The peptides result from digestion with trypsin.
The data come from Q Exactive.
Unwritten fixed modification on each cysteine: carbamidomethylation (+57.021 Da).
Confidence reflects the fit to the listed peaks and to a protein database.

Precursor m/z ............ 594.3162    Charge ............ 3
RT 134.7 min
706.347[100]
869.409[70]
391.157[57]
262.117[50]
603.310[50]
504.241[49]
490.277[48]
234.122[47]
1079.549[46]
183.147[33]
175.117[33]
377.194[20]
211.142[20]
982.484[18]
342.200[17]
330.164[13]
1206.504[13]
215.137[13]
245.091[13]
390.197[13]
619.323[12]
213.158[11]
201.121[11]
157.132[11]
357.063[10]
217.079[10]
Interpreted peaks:
- y1, 175.117
- y3, 377.194
- y4, 490.277
- y5, 619.323
- y6, 706.347
- y7, 869.409
- y8, 982.484
- y9, 1079.549
- b2, 262.117
- b3, 391.157
- b4, 504.241
- b5, 603.310
- b2-NH3, 245.091
- a2, 234.122
- int PL-CO, 183.147
- int PL, 211.142
- int IV, 213.158
- int SE, 217.079
- int SEL, 330.164
- int EIV, 342.200
- int FEI, 390.197
Suggested sequence: NFEIVVPLYSELMAR
Est. probability: 99%
Mods: none | Elemental formula: C82H129N19O23S | Calculated monoisotopic mass: 1779.9229 Da | Precursor error: +2.1 ppm | Share of listed intensity explained: 93% | Bonds covered: 12 of 14 | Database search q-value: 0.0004